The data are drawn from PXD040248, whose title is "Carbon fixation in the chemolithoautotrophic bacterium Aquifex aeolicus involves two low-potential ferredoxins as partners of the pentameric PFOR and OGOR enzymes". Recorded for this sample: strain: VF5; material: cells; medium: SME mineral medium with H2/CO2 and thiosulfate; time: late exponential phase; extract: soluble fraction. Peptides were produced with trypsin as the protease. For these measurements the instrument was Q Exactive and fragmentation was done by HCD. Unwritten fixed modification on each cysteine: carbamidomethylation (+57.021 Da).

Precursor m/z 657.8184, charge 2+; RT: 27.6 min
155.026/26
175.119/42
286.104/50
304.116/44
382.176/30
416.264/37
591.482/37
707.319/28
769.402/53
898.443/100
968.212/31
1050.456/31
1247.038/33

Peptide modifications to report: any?
No modifications to list.

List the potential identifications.
SSEIEESHIQR
Estimated confidence: high, 99%
Lower-ranked matches: -

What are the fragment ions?
175.119  y1
286.104  b3-H2O
304.116  b3
416.264  y3
769.402  y6
898.443  y7